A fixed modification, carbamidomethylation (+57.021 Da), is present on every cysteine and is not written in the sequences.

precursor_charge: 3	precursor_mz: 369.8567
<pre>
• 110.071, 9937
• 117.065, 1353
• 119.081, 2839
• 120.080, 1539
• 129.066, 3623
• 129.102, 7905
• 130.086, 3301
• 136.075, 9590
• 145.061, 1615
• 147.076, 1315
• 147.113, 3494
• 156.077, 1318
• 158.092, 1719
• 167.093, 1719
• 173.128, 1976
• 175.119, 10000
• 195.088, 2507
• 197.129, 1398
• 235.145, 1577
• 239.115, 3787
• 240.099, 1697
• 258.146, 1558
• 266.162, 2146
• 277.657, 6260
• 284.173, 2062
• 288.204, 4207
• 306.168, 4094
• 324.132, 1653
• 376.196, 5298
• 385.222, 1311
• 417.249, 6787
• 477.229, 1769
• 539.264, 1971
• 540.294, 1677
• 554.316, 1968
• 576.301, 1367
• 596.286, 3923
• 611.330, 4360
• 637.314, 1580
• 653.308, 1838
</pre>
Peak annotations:
- 175.119: y1
- 129.066: b2
- 239.115: b4-H2O
- 158.092: a3
Sequence: GAGAGAAEPGPPR (prob. 0.50) or QESRDIFGR (prob. 0.05) or something else (prob. 0.45)
Different peptides fit this precursor.

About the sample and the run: Source organism: Homo sapiens. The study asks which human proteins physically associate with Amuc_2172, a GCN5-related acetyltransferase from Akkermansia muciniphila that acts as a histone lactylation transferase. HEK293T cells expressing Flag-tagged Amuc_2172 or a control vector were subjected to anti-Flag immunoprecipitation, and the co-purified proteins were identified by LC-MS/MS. Conditions of this sample: strain: HEK293T; material: cells; genotype: overexpression of Flag-tagged Amuc_2172; treatment: bait: Flag-Amuc_2172; extract: anti-Flag immunoprecipitation. The peptides result from digestion with trypsin. For these measurements the instrument was Orbitrap Fusion Lumos and fragmentation was done by HCD.